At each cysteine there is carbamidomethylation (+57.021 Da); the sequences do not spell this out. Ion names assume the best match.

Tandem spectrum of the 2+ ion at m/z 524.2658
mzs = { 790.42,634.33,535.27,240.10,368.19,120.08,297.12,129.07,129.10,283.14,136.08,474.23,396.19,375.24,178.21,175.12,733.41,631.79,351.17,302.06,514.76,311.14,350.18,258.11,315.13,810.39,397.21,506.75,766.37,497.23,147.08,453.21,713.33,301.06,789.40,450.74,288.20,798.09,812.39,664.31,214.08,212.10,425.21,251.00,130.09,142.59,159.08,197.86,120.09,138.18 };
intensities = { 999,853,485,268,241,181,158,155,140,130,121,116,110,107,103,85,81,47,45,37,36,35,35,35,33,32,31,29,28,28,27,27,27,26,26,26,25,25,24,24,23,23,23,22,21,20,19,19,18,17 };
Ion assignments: y1 +R at 175.12; y2 +L at 288.20; y3 +S at 375.24; y4 +C at 535.27; y5 +V at 634.33; y6 +V at 733.41; y7 +G at 790.42; b2 +EQ at 258.11; b3 +G at 315.13; y8-H2O^2+ at 450.74; b2-H2O at 240.10; b3-H2O at 297.12; b4-H2O at 396.19
Putative peptide: EQGVVCSLR - almost certain, 99%
Modified residues: only the fixed ones | Formula: C42H74N14O15S | Precursor error: -0.8 ppm | Intensity explained: 62% | Bonds covered: 7 of 8 | Observed mass: 1046.517 Da | Residues whose order the peaks leave open: E1-Q2

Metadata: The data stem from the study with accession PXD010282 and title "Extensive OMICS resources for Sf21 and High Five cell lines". Organisms in this study: Spodoptera frugiperda and Trichoplusia ni. For digestion, trypsin was used. Processing: isotope clusters collapsed and converted to charge 1; other peaks left as measured.